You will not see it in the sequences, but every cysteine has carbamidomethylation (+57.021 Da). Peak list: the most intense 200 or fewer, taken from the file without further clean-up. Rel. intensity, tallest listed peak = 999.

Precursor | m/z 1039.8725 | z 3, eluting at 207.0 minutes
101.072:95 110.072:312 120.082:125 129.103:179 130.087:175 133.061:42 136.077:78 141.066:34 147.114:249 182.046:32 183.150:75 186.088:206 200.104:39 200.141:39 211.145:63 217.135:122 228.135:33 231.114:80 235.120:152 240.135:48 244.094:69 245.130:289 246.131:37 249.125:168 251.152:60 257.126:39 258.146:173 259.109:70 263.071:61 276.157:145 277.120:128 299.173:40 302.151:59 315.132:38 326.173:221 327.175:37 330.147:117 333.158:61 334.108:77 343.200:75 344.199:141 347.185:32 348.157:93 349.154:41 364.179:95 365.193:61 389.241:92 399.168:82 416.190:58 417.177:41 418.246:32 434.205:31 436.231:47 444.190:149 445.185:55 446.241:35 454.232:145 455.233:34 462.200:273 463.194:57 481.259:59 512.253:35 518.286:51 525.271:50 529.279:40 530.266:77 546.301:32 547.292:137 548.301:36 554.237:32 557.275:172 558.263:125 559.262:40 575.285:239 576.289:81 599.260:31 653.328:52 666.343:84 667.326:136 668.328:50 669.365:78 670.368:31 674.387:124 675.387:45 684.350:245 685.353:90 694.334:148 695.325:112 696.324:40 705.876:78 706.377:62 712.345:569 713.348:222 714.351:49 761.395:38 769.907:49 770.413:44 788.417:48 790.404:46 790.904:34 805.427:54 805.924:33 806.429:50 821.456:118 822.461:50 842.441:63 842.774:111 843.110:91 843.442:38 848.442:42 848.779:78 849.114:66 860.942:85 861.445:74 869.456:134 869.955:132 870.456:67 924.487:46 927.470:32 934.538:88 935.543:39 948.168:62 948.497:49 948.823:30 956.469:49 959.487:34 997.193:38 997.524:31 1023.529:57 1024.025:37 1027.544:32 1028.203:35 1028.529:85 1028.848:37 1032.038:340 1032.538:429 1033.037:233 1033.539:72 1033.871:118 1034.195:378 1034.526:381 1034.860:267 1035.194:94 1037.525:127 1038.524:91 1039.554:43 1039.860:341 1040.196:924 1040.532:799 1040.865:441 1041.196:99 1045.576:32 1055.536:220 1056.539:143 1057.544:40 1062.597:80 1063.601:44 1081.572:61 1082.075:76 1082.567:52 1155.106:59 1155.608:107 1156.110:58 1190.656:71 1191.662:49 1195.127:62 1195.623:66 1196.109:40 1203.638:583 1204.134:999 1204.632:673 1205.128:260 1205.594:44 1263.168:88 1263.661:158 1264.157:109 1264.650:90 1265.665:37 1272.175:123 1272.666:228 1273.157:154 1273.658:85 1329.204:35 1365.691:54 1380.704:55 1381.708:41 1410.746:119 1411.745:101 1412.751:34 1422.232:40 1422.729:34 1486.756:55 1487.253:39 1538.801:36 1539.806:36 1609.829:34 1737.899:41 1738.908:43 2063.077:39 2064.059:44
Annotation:
- y20^2 13C, 1204.134
- y20^2 13C2, 1204.632
- y20^2, 1203.638
- b6, 712.345
- y17^2 13C, 1032.538
- prec-17^3 13C, 1034.526
- prec-17^3, 1034.195
- y17^2, 1032.038
- immonium H, 110.072
- internal PF, 245.130
- b4, 462.200
- prec-17^3 13C2, 1034.860
- y20^2 13C3, 1205.128
- y1, 147.114
- a6, 684.350
- b5, 575.285
- y17^2 13C2, 1033.037
- b6 13C, 713.348
- internal PLD, 326.173
- b9, 1055.536
- internal AN, 186.088
- y1-18, 129.103
- y1-17, 130.087
- y2-18, 258.146
- b5-18, 557.275
- a2, 249.125
- y21-17^2, 1263.661
- internal HP, 235.120
- b4-18, 444.190
- b6-18, 694.334
- internal PLDQ, 454.232
- y2, 276.157
- b9 13C, 1056.539
- internal PFV, 344.199
- a5, 547.292
- y14^2, 869.456
- y14^2 13C, 869.955
- b2, 277.120
- b9-18, 1037.525
- b5-17, 558.263
- immonium F, 120.082
- y5, 674.387
- internal PF-28, 217.135
- y11, 1410.746
- y6, 821.456
- b3-18, 330.147
- b6-17, 695.325
- y21-17^2 13C, 1264.157
- y19^2 13C, 1155.608
- y11 13C, 1411.745
- immonium Q, 101.072
- prec-17^3 13C3, 1035.194
- b3, 348.157
- y3, 389.241
- b9-18 13C, 1038.524
- a6 13C, 685.353
- y21-17^2 13C2, 1264.650
- y7, 934.538
- y21-18^2, 1263.168
- y14-17^2, 860.942
- b5 13C, 576.289
- y8, 1062.597
- immonium Y, 136.077
- y11^2, 705.876
- internal PFVPLD, 669.365
- y18^2 13C, 1082.075
- internal PL-28, 183.150
- y14-17^2 13C, 861.445
- y17^2 13C3, 1033.539
- y9, 1190.656
- b2-18, 259.109
- internal DQ, 244.094
- y14^2 13C2, 870.456
- y20-17^2 13C, 1195.623
- internal PL, 211.145
- y11^2 13C, 706.377
- y20-17^2, 1195.127
- internal FAN, 333.158
- y18^2, 1081.572
- internal NIH, 365.193
- internal IH, 251.152
- internal HPFV, 481.259
- y19^2, 1155.106
- y19^2 13C2, 1156.110
- y17-17^2, 1023.529
- b12, 1380.704
- y13^2, 805.427
- y18^2 13C2, 1082.567
- internal PLDQAQ, 653.328
- y4, 518.286
- internal PLDQA, 525.271
- y13^2 13C2, 806.429
- y6 13C, 822.461
- b6 13C2, 714.351
- y12^2, 769.907
- b8, 956.469
- y9 13C, 1191.662
- internal ANIH, 436.231
- b14^2, 790.404
- y5 13C, 675.387
- y8 13C, 1063.601
- y12^2 13C, 770.413
- y14 13C, 1738.908
- y14, 1737.899
- b12 13C, 1381.708
- internal QGY, 349.154
- internal ANI, 299.173
- b9 13C2, 1057.544
- b5-17 13C, 559.262
- b6-17 13C, 696.324
- internal QQ, 257.126
- y7 13C, 935.543
- y17, 2063.077
- internal NI-28, 200.141
- internal QA, 200.104
- y12-17^2, 761.395
- internal DQA, 315.132
- internal PF 13C, 246.131
- internal PLD 13C, 327.175
- y17-17^2 13C, 1024.025
- y12 13C, 1539.806
- y12, 1538.801
- internal FANI, 446.241
- y11 13C2, 1412.751
- internal PLDQ 13C, 455.233
- b14^2 13C, 790.904
- y13, 1609.829
- internal NI, 228.135
- y13^2 13C, 805.924
- y8-17, 1045.576
- a9, 1027.544
- a4, 434.205
- internal PFVPLD 13C, 670.368
Top hit: EFANIHPFVPLDQAQGYQQLFRELEK (confidence 99%)
PTMs: none; Theoretical neutral mass: 3116.5720 Da; Precursor mass error: +7.6 ppm; Matched intensity: 72%; Taxon: Homo sapiens; Measured neutral mass: 3116.596 Da

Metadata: The biological source of the sample is Homo sapiens. Sample details: method: Q Exactive, LC-MS/MS. Proteolysis was carried out with trypsin. Frag. method: HCD.